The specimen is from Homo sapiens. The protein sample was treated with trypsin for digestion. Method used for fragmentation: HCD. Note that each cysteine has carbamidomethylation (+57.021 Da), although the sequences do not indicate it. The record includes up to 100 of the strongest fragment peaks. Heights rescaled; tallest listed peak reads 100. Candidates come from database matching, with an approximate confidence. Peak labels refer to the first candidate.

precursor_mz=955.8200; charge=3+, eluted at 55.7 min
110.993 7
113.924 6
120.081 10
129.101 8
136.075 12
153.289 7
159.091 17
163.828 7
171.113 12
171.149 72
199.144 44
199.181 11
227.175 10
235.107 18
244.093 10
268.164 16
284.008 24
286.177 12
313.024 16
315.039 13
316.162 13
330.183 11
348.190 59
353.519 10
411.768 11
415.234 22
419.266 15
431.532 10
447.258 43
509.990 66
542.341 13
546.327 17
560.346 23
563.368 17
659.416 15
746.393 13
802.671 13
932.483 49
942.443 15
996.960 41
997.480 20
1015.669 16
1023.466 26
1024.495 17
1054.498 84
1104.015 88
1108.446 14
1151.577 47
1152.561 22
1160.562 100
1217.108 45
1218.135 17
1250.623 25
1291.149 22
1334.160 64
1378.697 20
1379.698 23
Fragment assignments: {"imm(F)": 120.081, "y1-H2O": 129.101, "a2": 171.149, "b2": 199.144, "int LL-CO": 199.181, "int LL": 227.175, "int SF": 235.107, "int EN": 244.093, "b3-H2O": 268.164, "b3": 286.177, "int SFL-H2O": 330.183, "int SFL": 348.190, "b4-H2O": 415.234, "int VSFL": 447.258, "b5": 546.327, "y4": 563.368, "b6": 659.416, "y12++": 746.393, "y16++": 996.960, "y17++": 1054.498, "y18++": 1104.015, "y9": 1151.577, "y19++": 1160.562, "y20++": 1217.108, "y10": 1250.623, "y22++": 1334.160, "y11": 1378.697, "y11 13C": 1379.698}
Candidates, best first:
- VVSFLLVDENEEIQVTNEEDFIRK (confident, 99%)
Bonds covered: 12 of 23; Observed mass: 2864.438 Da